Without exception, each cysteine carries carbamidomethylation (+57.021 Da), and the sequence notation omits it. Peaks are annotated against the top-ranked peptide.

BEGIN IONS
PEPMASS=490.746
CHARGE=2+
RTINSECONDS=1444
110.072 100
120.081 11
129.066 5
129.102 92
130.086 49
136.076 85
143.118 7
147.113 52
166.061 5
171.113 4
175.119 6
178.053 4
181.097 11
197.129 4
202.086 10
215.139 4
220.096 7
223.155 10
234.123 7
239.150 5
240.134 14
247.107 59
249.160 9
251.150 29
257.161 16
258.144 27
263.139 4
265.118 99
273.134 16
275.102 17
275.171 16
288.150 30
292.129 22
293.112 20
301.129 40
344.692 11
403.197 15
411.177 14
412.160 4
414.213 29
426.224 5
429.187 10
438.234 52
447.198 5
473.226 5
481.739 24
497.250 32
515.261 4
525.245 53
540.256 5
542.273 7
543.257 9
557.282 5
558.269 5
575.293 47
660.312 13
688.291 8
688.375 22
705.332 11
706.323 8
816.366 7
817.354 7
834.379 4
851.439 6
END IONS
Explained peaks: y1+ +K 147.11, y2+ +Q 275.17, y3+ +Y 438.23, y4+ +H 575.29, y4++ 288.15, y5+ +L 688.38, y5++ 344.69, y6+ +Y 851.44, y6++ 426.22, b2+ +EY 293.11, b4+ +LH 543.26, b5+ +Y 706.32, b6+ +Q 834.38, y1-H2O+ 129.10, y1-NH3+ 130.09, y2-H2O+ 257.16, y2-NH3+ 258.14, y4-H2O+ 557.28, y4-NH3+ 558.27, b2-H2O+ 275.10, b4-H2O+ 525.25, b6-H2O+ 816.37, b6-NH3+ 817.35, a2+ 265.12, a4+ 515.26, precursor-H2O++ 481.74, internal LH-CO 223.16, internal LH 251.15, internal HY-CO 273.13, internal YQ 292.13, internal HY 301.13, internal YLH 414.21, internal HYQ 429.19, internal LHYQ 542.27, H immonium 110.07, Y immonium 136.08
Best candidate: EYLHYQK (99%)
Chemical formula: C46H65N11O13; Calculated mass: 979.4763 Da; Intensity explained: 78%; Bond coverage: 6 of 6; Protein: Calcium/calmodulin-dependent protein kinase kinase 2 (CAMKK2, Q96RR4); Protein positions: 301-307; Peptide ends: one end was not made by the enzyme

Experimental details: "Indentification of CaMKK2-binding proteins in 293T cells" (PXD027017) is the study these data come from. The sample was prepared from Homo sapiens. The sample: strain: HEK293T; material: cells; genotype: overexpression of Flag-CaMKK2; treatment: pull-down with bait Flag-CaMKK2; extract: anti-Flag immunoprecipitate. For digestion, trypsin was used. These are HCD spectra acquired on Q Exactive.